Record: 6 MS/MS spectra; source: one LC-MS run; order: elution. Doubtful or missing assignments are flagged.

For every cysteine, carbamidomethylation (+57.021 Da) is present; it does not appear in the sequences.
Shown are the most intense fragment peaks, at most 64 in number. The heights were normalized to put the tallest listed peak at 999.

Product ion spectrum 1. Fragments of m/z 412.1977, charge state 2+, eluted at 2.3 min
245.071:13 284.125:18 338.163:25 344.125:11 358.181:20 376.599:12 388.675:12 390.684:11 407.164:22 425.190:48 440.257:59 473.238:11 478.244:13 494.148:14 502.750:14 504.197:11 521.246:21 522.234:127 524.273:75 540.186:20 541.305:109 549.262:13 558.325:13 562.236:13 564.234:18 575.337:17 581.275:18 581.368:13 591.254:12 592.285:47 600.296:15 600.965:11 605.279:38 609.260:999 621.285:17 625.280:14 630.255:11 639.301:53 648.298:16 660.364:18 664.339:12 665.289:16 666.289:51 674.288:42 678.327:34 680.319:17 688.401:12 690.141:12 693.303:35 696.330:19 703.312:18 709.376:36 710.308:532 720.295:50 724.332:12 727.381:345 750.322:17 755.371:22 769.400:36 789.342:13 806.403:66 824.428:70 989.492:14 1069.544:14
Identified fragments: y4 (522.234), y5-18 (591.254), y5 (609.260), y6 (710.308)
Call: LTSSEMR - weak, 40% or other - weak, 60%
Precursor neutral mass: 822.381 Da

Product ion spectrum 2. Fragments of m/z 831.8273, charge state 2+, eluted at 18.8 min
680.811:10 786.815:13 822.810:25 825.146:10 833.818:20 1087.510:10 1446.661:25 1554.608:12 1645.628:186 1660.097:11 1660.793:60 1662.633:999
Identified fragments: none
Call: none found
Precursor neutral mass: 1661.640 Da

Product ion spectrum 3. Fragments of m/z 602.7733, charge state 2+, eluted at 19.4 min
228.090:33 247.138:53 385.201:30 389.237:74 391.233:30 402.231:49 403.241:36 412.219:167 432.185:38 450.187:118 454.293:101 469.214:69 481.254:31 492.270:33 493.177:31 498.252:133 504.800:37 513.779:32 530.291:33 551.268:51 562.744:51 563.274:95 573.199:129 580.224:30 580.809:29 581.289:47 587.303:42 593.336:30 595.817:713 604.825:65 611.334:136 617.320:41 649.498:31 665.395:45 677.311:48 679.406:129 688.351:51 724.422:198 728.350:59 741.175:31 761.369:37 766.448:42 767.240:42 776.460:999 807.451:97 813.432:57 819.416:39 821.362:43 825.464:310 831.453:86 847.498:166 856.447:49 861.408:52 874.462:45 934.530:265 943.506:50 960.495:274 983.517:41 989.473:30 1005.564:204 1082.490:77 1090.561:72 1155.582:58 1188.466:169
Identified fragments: none
Call: unassigned
Precursor neutral mass: 1203.532 Da

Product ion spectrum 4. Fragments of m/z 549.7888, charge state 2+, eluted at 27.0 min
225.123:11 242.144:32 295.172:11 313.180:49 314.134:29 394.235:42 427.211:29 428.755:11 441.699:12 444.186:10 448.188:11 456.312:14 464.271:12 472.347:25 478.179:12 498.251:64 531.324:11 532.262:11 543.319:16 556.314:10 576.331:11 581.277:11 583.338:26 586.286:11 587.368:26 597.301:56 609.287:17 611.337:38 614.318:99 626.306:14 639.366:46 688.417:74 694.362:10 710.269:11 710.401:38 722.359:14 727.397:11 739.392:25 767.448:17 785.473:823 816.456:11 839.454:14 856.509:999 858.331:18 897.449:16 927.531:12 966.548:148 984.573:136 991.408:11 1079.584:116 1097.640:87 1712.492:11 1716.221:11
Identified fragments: none
Call: no peptide assigned
Precursor neutral mass: 1097.563 Da

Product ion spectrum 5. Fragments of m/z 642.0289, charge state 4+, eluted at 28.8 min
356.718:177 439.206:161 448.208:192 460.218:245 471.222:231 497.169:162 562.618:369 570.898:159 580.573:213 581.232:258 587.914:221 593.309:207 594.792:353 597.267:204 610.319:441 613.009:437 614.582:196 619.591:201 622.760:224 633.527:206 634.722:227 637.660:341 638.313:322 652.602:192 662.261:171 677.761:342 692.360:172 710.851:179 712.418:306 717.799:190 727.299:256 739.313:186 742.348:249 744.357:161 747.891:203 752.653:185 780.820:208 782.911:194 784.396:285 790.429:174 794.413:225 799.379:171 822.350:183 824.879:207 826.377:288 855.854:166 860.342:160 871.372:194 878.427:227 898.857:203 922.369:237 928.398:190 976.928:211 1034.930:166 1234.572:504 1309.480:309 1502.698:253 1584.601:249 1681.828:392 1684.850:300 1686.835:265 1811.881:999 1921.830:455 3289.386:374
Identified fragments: none
Call: none found
Precursor neutral mass: 2564.086 Da

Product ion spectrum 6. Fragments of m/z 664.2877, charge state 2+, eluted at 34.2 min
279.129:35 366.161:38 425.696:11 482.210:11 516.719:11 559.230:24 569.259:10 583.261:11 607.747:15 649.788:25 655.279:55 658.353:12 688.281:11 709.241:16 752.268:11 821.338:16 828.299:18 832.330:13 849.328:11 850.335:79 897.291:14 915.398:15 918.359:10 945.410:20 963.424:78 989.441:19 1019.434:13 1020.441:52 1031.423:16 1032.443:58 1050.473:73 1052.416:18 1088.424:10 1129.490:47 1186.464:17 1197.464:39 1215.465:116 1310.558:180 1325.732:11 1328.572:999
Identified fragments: none
Call: unknown
Precursor neutral mass: 1326.561 Da

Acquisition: The analysed material came from Periconia digitata. Experimental condition: strain: Y3 (CNCM I-4278); material: mycelium. Cleaved with trypsin. Instrument for these spectra: timsTOF Pro.